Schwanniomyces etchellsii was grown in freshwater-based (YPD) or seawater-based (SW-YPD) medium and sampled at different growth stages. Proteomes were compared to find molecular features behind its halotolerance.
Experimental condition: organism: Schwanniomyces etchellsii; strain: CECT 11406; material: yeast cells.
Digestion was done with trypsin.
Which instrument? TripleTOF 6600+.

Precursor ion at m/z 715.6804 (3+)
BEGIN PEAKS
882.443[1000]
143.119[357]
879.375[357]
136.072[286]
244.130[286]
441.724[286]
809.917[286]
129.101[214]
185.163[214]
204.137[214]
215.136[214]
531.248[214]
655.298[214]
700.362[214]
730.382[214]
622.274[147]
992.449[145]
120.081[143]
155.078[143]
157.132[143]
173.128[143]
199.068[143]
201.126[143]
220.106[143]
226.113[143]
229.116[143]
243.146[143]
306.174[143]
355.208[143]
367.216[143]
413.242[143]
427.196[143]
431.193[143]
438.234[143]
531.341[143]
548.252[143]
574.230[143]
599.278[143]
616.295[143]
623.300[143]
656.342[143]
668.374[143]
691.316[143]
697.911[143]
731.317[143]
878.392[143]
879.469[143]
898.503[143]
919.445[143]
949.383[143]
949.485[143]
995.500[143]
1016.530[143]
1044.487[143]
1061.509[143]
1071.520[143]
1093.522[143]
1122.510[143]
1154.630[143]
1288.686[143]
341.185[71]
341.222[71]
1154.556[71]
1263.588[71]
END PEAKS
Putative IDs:
#1 MQQYAQEISAIPEFAAYGK (90%)
Modified residues: none | Intensity explained: 27% | Bonds covered: 8 of 18 | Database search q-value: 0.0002
What each peak is: {"204.14": "y2+", "438.23": "y4+", "656.34": "y6+", "882.44": "y8+", "441.72": "y8++", "995.50": "y9+", "622.27": "b5+", "879.38": "b7+", "992.45": "b8+", "1263.59": "b11+", "129.10": "y1-H2O+", "120.08": "immonium F"}